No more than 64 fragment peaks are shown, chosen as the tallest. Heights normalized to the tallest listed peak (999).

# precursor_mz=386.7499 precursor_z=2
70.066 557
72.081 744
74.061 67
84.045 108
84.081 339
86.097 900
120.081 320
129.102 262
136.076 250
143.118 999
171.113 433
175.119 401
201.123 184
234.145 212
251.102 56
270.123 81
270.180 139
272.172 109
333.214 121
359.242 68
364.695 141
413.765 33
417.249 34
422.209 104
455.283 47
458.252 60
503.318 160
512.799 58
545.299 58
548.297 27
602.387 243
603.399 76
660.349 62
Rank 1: AVVGIVSK
Confidence: 95%
Modifications: none | Formula: C35H65N9O10 | Monoisotopic mass: 771.4854 Da | Error: -0.2 ppm | Matched intensity: 61% | Protein match: Breast cancer type 1 susceptibility protein homolog (Brca1, P48754) | Protein's organism: Mus musculus | Order not shown by the fragments: A1-V2, G4-I5, S7-K8
Peak identities: 143.118 = a2+ | 86.097 = Imm-L/I | 72.081 = Imm-V | 171.113 = b2+ | 84.081 = Imm-K-NH3 | 129.102 = y1-H2O+ | 602.387 = y6+ | 234.145 = y2+ | 503.318 = y5+ | 270.180 = b3+ | 333.214 = y3+

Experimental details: Source species: Mus musculus. The study asks how the Xist-binding protein SPEN mediates gene silencing during X-chromosome loss of activity in mouse embryos and embryonic stem cells. Proteomics after GFP-trap pull-down from nuclear extracts was used to identify protein partners of SPEN's SPOC domain. Proteolytic enzyme: trypsin. MS/MS on Q Exactive HF-X, fragmentation by HCD.